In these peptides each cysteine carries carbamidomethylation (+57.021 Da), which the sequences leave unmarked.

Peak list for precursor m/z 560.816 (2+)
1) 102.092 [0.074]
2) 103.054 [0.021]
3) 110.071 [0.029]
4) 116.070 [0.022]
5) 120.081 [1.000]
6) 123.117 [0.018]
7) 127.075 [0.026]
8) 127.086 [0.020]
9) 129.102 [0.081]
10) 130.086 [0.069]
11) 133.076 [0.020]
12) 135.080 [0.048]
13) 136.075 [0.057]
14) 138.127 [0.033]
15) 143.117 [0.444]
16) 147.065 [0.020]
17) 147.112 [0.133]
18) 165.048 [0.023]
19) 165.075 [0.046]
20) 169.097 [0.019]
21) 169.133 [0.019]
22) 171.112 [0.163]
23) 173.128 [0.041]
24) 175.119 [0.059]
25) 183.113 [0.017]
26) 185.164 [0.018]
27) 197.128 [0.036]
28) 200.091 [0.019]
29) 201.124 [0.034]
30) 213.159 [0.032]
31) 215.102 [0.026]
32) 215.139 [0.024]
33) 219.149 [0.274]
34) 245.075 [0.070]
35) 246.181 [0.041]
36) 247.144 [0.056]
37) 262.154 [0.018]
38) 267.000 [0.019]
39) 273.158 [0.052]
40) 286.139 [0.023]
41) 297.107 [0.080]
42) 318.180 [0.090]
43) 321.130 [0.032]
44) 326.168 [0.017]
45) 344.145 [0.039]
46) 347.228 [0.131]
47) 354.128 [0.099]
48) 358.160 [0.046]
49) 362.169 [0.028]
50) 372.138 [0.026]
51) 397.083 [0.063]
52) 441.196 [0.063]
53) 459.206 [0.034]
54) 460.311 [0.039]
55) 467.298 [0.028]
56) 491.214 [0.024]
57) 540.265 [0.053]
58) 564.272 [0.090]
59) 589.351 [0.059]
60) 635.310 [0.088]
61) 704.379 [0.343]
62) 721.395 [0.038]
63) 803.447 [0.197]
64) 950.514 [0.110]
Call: GLFVDEITVK
How sure: 99%
Competing matches: none found
PTMs: none
Calculated mass: 1119.6176 Da
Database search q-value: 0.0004
Source protein: Ribosome assembly protein 1 (DASC09_057420, A0AAV5QU12)
Residues: 1060-1069
Neutral mass: 1119.617 Da
Residues the ladder does not order: G1-L2
Peak identities: 147.112 [y1], 246.181 [y2], 347.228 [y3], 460.311 [y4], 589.351 [y5], 704.379 [y6], 803.447 [y7], 950.514 [y8], 171.112 [b2], 318.180 [b3], 129.102 [y1-H2O], 130.086 [y1-NH3], 143.117 [a2], 173.128 [int(TV-CO)], 183.113 [int(TV-H2O)], 197.128 [int(IT-H2O)], 201.124 [int(TV)], 215.102 [int(VD)], 215.139 [int(IT)], 219.149 [int(FV-CO)], 245.075 [int(DE)], 247.144 [int(FV)], 344.145 [int(VDE)], 358.160 [int(DEI)], 362.169 [int(FVD)], 459.206 [int(DEIT)], 491.214 [int(FVDE)], 120.081 [imm. F]

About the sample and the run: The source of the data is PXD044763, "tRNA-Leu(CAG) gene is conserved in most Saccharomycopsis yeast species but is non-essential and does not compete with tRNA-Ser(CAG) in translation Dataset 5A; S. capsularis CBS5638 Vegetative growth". Origin (species): Saccharomycopsis capsularis. Sample details: strain: CBS5638; material: cells; time: 3 days (vegetative growth); medium: YPD agar. Enzyme used for proteolysis: trypsin. The mass spectrometer was Q Exactive. Charge deconvolution was applied to those fragments whose charge was readable.